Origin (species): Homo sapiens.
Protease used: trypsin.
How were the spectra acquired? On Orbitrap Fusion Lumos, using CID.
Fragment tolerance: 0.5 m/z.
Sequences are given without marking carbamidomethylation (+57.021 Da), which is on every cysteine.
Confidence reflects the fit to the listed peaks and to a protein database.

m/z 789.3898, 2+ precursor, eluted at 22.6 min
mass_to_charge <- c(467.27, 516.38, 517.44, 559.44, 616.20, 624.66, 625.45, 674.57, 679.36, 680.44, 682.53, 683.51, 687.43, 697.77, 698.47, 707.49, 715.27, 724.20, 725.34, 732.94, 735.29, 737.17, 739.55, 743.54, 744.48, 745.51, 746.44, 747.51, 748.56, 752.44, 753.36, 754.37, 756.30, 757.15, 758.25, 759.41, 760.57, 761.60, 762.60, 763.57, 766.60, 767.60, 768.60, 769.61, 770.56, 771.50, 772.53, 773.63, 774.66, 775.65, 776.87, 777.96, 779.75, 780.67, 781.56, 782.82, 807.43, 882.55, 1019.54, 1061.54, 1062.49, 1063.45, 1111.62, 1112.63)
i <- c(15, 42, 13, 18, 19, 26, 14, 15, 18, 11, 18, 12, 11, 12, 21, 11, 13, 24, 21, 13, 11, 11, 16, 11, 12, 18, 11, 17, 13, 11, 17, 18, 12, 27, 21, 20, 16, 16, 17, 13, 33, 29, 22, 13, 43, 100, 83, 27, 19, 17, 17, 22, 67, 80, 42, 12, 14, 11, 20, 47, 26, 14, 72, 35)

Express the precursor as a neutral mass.
The value is 1576.765 Da, the product of (m/z − 1.00728) and 2.

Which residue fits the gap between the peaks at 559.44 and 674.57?
They sit 115.13 apart, and that matches aspartate (D) (residue mass 115.03).

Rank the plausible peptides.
{"TLDHPDQPDLDAIK": "near certain"}

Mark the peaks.
467.27: b4; 559.44: y5; 674.57: y6; 679.36: b6; 682.53: y12++; 771.50: y7; 780.67: prec-H2O++; 807.43: b7; 1019.54: b9; 1111.62: y10; 1112.63: y10 iso1